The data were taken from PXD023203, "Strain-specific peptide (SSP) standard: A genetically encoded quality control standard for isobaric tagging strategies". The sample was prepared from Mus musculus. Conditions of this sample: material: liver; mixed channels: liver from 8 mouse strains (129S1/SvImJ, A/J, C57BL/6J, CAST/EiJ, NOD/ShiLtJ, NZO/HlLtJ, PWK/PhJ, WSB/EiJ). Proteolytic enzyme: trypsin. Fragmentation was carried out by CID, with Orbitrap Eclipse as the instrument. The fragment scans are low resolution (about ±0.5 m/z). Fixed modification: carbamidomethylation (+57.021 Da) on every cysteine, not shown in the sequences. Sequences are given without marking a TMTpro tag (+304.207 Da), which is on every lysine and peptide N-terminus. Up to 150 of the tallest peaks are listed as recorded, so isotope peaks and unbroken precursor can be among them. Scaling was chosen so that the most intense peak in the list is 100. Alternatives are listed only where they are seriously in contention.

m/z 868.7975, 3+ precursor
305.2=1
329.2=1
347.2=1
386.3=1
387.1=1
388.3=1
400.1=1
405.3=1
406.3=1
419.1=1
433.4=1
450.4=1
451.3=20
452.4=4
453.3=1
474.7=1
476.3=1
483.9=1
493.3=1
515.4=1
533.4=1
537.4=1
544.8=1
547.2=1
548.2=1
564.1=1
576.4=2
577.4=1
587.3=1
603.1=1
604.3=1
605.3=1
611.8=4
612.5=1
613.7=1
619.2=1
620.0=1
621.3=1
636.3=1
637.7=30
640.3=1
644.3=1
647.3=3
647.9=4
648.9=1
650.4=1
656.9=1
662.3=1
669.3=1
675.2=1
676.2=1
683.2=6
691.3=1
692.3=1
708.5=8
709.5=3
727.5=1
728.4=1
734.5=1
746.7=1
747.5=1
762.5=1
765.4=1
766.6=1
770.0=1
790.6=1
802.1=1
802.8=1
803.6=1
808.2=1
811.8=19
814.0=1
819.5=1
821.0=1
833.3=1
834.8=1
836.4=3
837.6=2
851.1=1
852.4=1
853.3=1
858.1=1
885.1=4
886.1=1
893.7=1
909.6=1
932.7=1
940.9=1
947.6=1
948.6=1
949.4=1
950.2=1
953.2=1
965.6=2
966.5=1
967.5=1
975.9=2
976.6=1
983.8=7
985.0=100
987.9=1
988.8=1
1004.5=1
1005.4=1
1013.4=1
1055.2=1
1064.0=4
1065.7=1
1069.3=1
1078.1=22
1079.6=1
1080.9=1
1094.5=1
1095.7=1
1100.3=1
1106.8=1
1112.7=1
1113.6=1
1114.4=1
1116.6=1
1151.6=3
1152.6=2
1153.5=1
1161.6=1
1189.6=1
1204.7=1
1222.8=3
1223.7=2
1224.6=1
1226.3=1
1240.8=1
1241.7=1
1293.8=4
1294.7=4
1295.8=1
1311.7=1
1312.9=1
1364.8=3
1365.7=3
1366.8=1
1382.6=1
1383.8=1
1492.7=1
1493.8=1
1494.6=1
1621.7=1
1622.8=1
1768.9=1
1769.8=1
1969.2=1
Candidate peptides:
  TMLDSLWAAAQEFQAWK | 0.99
Molecular formula: C108[13C]14H184N24[15N]4O32S | Calculated monoisotopic mass: 2603.3703 Da | Error: +0.1 ppm | Share of listed intensity explained: 66% | Protein: Triokinase/FMN cyclase (Tkfc, Q8VC30) | Position in protein: 494-510 | Residues the ladder does not order: T1-W7, Q11-E12
Peak labels: y1 at 451.3; y1 isotope at 452.4; b8^2+ at 611.8; y2 at 637.7; y3 at 708.5; y3 isotope at 709.5; b12^2+ or y11-18^2+ at 811.8; y4 at 836.4; y4 isotope at 837.6; b13^2+ at 885.1; y5 at 983.8; b15^2+ at 985.0; b7 at 1151.6; b7 isotope at 1152.6; b9 at 1293.8; b10 at 1364.8